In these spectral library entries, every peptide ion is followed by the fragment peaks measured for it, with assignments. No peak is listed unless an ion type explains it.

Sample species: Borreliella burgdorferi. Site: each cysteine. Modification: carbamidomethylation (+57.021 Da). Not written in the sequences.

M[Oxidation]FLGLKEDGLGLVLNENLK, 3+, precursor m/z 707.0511
120.081 0.07 (F immonium)
129.102 0.15 (y1-18)
130.086 0.04 (y1-17)
143.118 0.08 (int(LG-28))
147.113 0.09 (y1)
171.113 0.05 (int(LG))
227.066 0.23 (int(ED-18))
228.134 0.06 (int(LN))
244.093 0.05 (int(NE))
245.077 0.06 (int(ED))
270.181 0.05 (int(GLV))
284.088 0.11 (int(EDG-18))
286.140 0.04 (int(DGL))
302.098 0.30 (int(EDG))
343.162 0.04 (int(DGLG))
357.177 0.04 (int(LNE))
357.214 0.04 (y3-17)
358.137 0.04 (int(NEN))
374.240 0.12 (y3)
456.246 0.05 (int(VLNE))
471.220 0.08 (int(LNEN))
485.275 0.09 (y4-18)
503.284 0.13 (y4)
600.299 0.08 (y5-17)
617.326 0.28 (y5)
689.368 0.05 (b6-17)
713.384 0.05 (y6-17)
730.410 0.61 (y6)
812.454 0.04 (y7-17)
829.479 0.66 (y7)
942.562 0.22 (y8)
982.555 0.05 (y9-17)
999.585 1.00 (y9)
1112.669 0.07 (y10)
1169.692 0.09 (y11)
Match confidence: very strong